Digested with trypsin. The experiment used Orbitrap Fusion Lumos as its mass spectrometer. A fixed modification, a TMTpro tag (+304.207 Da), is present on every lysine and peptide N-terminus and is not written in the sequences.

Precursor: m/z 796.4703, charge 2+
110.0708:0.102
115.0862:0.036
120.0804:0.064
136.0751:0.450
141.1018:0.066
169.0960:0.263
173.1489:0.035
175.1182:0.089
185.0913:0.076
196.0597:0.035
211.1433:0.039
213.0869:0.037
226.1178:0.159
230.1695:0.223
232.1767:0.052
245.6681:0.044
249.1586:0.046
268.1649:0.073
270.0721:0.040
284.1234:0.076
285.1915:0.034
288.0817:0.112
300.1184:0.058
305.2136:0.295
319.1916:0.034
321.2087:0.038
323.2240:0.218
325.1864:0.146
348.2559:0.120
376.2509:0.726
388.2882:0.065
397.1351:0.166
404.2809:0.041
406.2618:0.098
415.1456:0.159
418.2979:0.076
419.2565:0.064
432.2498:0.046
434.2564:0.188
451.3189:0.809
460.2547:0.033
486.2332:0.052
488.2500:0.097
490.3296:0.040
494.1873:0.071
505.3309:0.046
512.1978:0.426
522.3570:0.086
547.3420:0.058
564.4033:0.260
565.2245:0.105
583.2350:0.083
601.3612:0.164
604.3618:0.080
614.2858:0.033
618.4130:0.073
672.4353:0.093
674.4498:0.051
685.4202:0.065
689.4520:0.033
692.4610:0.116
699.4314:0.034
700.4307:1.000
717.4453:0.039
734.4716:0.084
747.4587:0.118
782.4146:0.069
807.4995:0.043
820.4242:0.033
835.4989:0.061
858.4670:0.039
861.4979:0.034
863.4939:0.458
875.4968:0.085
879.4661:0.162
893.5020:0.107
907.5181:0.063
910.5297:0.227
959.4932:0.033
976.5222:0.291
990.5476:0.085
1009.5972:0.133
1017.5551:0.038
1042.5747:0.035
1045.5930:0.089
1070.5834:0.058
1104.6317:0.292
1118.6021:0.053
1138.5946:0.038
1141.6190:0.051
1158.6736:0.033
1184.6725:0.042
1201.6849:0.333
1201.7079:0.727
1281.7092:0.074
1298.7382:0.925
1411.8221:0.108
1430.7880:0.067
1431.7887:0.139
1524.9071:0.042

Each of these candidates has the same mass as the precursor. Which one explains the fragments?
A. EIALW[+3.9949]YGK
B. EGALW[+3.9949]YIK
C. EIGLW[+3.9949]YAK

C fits best. Matched b and y ions per candidate: 6 for A, 5 for B and 13 for C.

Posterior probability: 0.90
Marked peaks: [(136.0751, "Y immonium"), (305.2136, "cleaved tag"), (406.2618, "a1"), (434.2564, "b1"), (451.3189, "y1"), (505.3309, "y2-NH3"), (522.3570, "y2"), (547.3420, "b2"), (604.3618, "b3"), (685.4202, "y3"), (689.4520, "a4"), (699.4314, "b4-H2O"), (717.4453, "b4"), (858.4670, "y4-NH3"), (875.4968, "y4"), (907.5181, "b5"), (1045.5930, "y6"), (1070.5834, "b6"), (1141.6190, "b7"), (1158.6736, "y7")]